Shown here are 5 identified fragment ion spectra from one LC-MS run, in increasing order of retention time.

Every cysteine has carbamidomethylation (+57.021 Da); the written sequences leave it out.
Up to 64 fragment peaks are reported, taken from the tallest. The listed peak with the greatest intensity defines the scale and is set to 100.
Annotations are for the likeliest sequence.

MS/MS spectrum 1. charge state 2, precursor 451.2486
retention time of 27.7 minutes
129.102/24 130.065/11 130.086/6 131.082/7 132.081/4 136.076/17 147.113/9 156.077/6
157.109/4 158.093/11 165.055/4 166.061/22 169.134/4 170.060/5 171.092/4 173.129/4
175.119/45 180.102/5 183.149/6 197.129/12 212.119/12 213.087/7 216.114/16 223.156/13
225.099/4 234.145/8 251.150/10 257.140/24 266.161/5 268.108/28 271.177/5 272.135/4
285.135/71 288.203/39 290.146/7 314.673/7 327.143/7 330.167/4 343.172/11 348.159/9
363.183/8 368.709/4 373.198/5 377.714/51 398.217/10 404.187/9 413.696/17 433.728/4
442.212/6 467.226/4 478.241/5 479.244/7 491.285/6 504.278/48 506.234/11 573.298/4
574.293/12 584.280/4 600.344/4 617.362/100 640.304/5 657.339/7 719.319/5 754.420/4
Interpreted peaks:
y1 175.119
y2 288.203
y4 504.278
y5 617.362
y6 754.420
y6^2 377.714
b2 285.135
b3 398.217
y1-18 157.109
y1-17 158.093
y2-17 271.177
y6-18^2 368.709
a2 257.140
internal HL-28 223.156
internal HL 251.150
internal LSE 330.167
internal HLSE 467.226
Candidate: FHLSEIR (confident, 98%)
Modified residues: none
Chemical formula: C41H64N12O11
Protein match: Gamma-crystallin C (CRYGC, P07315)
Protein positions: 116-122
Species: Homo sapiens
Neutral mass: 900.483 Da
Order not fixed by the main ion series: S4-E5

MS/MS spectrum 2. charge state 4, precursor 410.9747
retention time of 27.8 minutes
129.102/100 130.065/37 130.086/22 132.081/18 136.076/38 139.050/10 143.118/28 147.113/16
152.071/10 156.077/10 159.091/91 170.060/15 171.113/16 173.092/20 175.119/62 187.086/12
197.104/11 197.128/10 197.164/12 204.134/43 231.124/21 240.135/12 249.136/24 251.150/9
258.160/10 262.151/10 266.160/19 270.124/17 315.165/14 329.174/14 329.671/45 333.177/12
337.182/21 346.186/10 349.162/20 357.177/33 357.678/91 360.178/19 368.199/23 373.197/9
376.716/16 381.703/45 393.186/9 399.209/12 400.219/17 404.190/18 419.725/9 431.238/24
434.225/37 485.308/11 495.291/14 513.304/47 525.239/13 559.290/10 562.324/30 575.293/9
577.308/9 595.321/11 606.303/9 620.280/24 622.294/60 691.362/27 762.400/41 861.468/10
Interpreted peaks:
y1 147.113
y2 204.134
y3 333.177
y4 434.225
y5 562.324
y6 691.362
y6^2 346.186
y6^3 231.124
y7 762.400
y7^2 381.703
y8 861.468
y8^2 431.238
b2 266.160
y1-18 129.102
y1-17 130.086
y3-18 315.165
y6-18^2 337.182
b2-17 249.136
b5-17 577.308
imm. W 159.091
Candidate: KHINTWVAEKTEGK (confident, 99%)
Modified residues: none
Chemical formula: C73H117N21O22
Protein match: Serpin B6 (SERPINB6, P35237)
Protein positions: 132-145
Species: Homo sapiens
Neutral mass: 1639.870 Da
Order not fixed by the main ion series: K1-H2, I3-W6

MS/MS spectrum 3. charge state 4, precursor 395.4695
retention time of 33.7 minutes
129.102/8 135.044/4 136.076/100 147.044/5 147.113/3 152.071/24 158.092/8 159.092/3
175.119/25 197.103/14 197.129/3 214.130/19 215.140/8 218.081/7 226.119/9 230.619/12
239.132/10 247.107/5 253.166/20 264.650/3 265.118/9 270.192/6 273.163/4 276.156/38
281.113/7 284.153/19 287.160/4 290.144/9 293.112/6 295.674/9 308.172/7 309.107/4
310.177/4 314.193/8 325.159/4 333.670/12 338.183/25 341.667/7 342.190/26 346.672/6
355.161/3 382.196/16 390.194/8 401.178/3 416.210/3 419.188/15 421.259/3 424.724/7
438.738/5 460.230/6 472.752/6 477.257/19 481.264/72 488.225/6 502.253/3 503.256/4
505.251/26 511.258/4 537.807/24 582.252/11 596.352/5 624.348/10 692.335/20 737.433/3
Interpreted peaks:
y1 175.119
y2 338.183
y5 692.335
y5^2 346.672
y6^2 424.724
y7^2 481.264
y8^2 537.807
b2 214.130
b3 342.190
b4 505.251
y1-17 158.092
y6-17^2 416.210
y7-17^2 472.752
b2-17 197.103
b3-17 325.159
b4-17 488.225
a3 314.193
a4 477.257
internal PQ 226.119
internal EY-28 265.118
internal LR 270.192
internal EY 293.112
internal PQE 355.161
imm. Y 136.076
Candidate: GRQYLLRPQEYR (confident, 99%)
Modified residues: none
Chemical formula: C70H111N23O19
Protein match: Gamma-crystallin C (CRYGC, P07315)
Protein positions: 141-152
Species: Homo sapiens
Neutral mass: 1577.849 Da
Order not fixed by the main ion series: G1-R2, P8-E10

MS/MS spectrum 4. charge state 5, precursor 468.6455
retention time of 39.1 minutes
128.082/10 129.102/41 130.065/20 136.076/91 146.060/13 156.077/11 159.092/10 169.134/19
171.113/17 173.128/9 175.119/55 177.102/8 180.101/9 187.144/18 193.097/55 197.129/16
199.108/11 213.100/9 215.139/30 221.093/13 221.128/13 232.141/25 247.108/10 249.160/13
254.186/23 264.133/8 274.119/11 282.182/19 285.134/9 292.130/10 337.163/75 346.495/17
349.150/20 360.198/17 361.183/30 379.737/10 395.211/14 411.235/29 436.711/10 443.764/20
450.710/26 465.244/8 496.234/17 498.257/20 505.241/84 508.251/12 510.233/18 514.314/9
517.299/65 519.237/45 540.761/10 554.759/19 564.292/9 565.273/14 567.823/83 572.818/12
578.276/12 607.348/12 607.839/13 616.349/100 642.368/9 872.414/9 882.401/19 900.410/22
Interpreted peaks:
y1 175.119
y6^2 379.737
y7^2 443.764
y8^2 517.299
y9^2 567.823
y10^2 616.349
y10^3 411.235
b2 285.134
b7 900.410
b7^2 450.710
b8^2 519.237
b8^3 346.495
b9^2 554.759
y4-17 514.314
y5-17 642.368
y10-18^2 607.348
y10-17^2 607.839
b7-18 882.401
b8-18^2 510.233
a7 872.414
imm. W 159.092
Candidate: HFREWGSHAPTFQVQSIRR (confident, 99%)
Modified residues: none
Chemical formula: C105H155N35O27
Protein match: Beta-crystallin A4 (CRYBA4, P53673)
Protein positions: 175-193
Species: Homo sapiens
Neutral mass: 2338.191 Da
Order not fixed by the main ion series: H1-F2, R3-S7, V14-R18

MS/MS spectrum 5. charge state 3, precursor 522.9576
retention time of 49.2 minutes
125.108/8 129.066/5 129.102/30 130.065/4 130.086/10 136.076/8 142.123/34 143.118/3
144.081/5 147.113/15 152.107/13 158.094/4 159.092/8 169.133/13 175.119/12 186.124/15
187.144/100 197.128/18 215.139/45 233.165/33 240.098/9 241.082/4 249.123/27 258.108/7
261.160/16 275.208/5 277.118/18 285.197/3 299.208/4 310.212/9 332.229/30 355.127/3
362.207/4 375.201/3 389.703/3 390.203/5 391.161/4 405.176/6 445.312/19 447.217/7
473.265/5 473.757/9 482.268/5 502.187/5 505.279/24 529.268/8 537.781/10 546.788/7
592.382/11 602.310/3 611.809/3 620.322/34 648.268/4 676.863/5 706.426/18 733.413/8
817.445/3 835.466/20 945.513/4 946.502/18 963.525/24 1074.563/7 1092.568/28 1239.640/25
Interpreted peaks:
y1 147.113
y2 275.208
y3 332.229
y4 445.312
y5 592.382
y6 706.426
y7 835.466
y8 963.525
y8^2 482.268
y9 1092.568
y9^2 546.788
y10 1239.640
y10^2 620.322
y11^2 676.863
b2 215.139
y1-18 129.102
y1-17 130.086
y8-18 945.513
y8-17 946.502
y8-18^2 473.265
y8-17^2 473.757
y9-18 1074.563
y9-18^2 537.781
y10-17^2 611.809
b2-18 197.128
b3-18 310.212
a2 187.144
internal GK 186.124
internal IF-28 233.165
internal EQ-18 240.098
internal FE-28 249.123
internal EQ 258.108
internal IF 261.160
internal FE 277.118
internal LGK 299.208
internal TIF 362.207
internal NFL 375.201
internal IFE 390.203
internal ENF 391.161
internal FEQ 405.176
Candidate: LTIFEQENFLGKK (confident, 99%)
Modified residues: none
Chemical formula: C73H115N17O21
Protein match: Beta-crystallin A4 (CRYBA4, P53673)
Protein positions: 107-119
Species: Homo sapiens
Neutral mass: 1565.851 Da
Order not fixed by the main ion series: L1-T2

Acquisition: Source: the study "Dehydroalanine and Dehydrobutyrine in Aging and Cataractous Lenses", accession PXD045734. The sample material stems from Homo sapiens. The sample: material: lens fiber cells; extract: urea-insoluble fraction; lens region: inner nucleus. Cleaved with trypsin. Instrument: Q Exactive, HCD.